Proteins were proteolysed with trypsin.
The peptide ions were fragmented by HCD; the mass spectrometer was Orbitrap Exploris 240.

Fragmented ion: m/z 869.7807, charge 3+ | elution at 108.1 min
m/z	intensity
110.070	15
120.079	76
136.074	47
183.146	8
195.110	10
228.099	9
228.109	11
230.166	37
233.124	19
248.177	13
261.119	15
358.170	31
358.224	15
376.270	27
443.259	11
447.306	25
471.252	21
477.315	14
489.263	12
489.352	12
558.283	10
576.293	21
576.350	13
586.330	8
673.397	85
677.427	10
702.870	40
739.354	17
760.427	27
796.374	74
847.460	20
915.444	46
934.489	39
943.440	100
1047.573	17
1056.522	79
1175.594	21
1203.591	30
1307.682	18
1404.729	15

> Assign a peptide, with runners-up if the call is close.
[TMT6plex]-QMSYGFLFPPYLSSSPEAK[TMT6plex] (0.99)

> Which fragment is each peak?
immonium F 120.079
immonium Y 136.074
internal PP 195.110
intact tag 230.166
internal PY-CO 233.124
internal PY 261.119
internal PPY 358.170
b1 358.224
y1 376.270
y2 447.306
b2-H2O 471.252
b2 489.263
b3-H2O 558.283
b3 576.293
y3 576.350
y4 673.397
y11++ 702.870
b4 739.354
y5 760.427
b5 796.374
y6 847.460
a6 915.444
y7 934.489
b6 943.440
y8 1047.573
b7 1056.522
a8 1175.594
b8 1203.591
y10 1307.682
y11 1404.729

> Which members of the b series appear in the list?
b1, b2, b3, b4, b5, b6, b7 and b8.

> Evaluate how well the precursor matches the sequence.
By calculation the m/z is 869.7905, which means an error of -11.3 ppm.

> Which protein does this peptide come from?
Autotaxin (Enpp2, Q9R1E6), residues 674 to 692.